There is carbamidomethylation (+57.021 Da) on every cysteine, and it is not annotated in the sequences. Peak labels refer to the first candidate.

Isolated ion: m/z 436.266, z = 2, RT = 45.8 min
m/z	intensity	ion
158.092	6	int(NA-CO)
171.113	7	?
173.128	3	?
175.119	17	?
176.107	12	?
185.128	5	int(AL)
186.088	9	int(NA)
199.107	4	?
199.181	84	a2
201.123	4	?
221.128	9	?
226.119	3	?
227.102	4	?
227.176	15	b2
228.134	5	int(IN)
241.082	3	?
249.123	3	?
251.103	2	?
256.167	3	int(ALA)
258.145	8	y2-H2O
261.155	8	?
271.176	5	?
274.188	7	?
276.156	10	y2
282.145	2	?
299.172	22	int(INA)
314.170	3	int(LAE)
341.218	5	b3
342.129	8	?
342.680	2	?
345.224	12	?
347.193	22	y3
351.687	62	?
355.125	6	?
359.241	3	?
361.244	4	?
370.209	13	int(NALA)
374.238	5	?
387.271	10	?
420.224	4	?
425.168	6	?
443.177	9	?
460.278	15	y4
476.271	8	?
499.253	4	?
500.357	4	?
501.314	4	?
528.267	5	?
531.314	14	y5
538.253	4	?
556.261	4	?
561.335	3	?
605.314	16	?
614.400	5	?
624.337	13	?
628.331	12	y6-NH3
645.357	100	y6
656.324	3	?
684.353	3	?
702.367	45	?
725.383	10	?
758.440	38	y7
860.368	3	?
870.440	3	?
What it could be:
1. IINALAEK [0.99]
PTMs: none
Monoisotopic mass: 870.5175 Da
Bond coverage: 6 of 7
Source protein: Beta-ketoacyl-[acyl-carrier-protein] synthase III (fabH, O67185)
Position in protein: 242-249
Species: Aquifex aeolicus
Precursor neutral mass: 870.517 Da
Likely also present: GLPEDTIK/2 at m/z 436.74, with b2 171.113 | y3 361.244 | y4 476.271 | y5 605.314 | y6 702.367

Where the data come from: The specimen is from Aquifex aeolicus. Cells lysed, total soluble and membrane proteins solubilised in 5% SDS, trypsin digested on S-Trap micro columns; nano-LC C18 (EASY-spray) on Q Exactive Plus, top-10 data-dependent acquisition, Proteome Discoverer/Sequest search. Sample conditions: strain: VF5; material: cells; medium: SME mineral medium with thiosulfate under H2/CO2; time: late exponential phase; extract: total protein extract (5% SDS), S-Trap digestion. Cleaved with trypsin. Precursors were fragmented using HCD.